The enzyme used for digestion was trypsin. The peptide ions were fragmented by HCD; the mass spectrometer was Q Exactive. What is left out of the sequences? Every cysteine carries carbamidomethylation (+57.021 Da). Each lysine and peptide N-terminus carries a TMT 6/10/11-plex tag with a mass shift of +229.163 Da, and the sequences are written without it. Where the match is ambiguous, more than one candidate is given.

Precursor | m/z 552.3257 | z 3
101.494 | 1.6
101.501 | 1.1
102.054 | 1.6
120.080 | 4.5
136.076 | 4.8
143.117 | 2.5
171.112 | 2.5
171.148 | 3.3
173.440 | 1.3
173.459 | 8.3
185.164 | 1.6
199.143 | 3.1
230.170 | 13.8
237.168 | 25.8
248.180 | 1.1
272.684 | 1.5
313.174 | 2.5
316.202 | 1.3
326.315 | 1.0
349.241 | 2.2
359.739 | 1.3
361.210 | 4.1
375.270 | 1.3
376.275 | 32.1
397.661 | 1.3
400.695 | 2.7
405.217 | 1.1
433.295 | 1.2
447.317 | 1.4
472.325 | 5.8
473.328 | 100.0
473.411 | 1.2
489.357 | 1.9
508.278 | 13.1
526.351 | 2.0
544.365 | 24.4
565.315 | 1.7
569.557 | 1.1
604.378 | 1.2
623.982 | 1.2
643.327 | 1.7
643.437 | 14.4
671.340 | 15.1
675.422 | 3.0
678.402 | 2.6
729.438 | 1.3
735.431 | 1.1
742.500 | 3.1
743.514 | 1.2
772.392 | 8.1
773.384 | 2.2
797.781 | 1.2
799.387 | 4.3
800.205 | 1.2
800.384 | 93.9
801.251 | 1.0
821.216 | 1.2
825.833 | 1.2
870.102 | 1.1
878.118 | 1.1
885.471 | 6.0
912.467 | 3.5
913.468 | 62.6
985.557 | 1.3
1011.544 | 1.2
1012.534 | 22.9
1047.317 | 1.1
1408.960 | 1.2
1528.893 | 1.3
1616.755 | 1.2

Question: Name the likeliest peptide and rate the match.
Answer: MFYEIVVAPK [99%]

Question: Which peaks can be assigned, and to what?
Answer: 102.05 = imm E | 120.08 = imm F | 136.08 = imm Y | 143.12 = internal-VA-CO | 171.11 = internal-VA | 171.15 = internal-VV-CO | 199.14 = internal-VV | 230.17 = intact tag | 237.17 = y2^2 | 272.68 = y3^2 | 361.21 = b1 | 376.28 = y1 | 473.33 = y2 | 508.28 = b2 | 526.35 = y3-H2O | 544.37 = y3 | 643.44 = y4 | 671.34 = b3 | 742.50 = y5 | 772.39 = a4 | 800.38 = b4 | 885.47 = a5 | 913.47 = b5 | 1012.53 = b6